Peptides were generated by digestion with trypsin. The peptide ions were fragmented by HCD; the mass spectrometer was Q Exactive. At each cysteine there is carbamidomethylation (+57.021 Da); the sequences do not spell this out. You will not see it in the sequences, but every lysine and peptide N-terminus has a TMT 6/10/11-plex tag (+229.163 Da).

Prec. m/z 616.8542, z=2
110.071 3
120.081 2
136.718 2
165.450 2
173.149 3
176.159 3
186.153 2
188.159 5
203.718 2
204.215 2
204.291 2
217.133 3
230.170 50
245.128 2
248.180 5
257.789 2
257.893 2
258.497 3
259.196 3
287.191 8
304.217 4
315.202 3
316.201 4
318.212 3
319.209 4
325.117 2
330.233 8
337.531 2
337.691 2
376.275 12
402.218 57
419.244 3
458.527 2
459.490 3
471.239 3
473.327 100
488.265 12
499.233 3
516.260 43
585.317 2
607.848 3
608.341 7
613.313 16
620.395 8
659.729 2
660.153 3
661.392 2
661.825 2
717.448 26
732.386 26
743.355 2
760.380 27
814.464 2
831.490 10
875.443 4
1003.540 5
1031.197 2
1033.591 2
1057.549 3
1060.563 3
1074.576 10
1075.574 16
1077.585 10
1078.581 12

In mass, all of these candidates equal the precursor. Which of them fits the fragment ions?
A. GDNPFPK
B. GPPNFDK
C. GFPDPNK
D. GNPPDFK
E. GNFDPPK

Option A.

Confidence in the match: 0.99
Matched peaks: 473.327 y2; 402.218 b2; 230.170 cleaved tag; 516.260 b3; 760.380 b5; 732.386 a5; 717.448 y4; 613.313 b4; 376.275 y1; 488.265 a3; 831.490 y5; 620.395 y3; 287.191 b1; 608.341 p-NH3²⁺; 259.196 a1; 499.233 b3-NH3; 607.848 p-H2O²⁺; 217.133 internal PF-CO; 814.464 y5-NH3; 245.128 internal PF; 120.081 F immonium; 585.317 a4; 743.355 b5-NH3